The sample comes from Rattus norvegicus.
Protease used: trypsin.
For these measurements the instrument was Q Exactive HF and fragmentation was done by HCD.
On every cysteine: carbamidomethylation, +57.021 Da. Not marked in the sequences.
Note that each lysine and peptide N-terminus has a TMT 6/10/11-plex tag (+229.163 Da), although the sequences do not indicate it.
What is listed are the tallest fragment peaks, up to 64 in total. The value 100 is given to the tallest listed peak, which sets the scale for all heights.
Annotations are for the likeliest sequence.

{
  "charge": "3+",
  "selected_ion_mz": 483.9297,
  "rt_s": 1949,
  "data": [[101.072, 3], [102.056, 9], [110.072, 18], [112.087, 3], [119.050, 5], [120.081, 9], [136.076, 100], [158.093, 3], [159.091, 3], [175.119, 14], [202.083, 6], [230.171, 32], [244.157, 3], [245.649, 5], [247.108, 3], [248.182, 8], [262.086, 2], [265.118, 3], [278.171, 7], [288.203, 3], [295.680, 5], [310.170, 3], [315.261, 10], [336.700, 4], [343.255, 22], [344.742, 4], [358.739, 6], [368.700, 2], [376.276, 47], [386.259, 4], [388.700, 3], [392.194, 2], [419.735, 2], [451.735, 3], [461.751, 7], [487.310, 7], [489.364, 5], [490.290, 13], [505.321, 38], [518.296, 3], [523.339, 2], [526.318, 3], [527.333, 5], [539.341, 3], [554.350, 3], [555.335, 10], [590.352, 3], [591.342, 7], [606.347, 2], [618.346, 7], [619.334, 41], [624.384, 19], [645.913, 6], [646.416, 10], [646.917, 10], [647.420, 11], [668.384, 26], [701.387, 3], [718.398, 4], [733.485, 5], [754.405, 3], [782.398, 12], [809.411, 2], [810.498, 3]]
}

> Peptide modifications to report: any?
Yes, the peptide is modified: oxidation on M2.

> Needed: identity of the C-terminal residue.
K = lysine.

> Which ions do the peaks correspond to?
376.276 y1 +K, 505.321 y2 +E, 668.384 y3 +Y, 343.255 b1 +I, 490.290 b2 +M[Oxidation], 619.334 b3 +E, 782.398 b4 +Y, 487.310 y2-H2O, 244.157 y2-H2O 2+, 555.335 b3-CH4SO, 718.398 b4-CH4SO, 315.261 a1, 591.342 a3, 754.405 a4, 102.056 imm(E), 136.076 imm(Y), 230.171 intact tag

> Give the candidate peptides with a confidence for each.
IM[Oxidation]EYYEK
Estimated confidence: 0.99

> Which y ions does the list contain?
y1, y2 and y3.

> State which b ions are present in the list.
b1, b2, b3 and b4.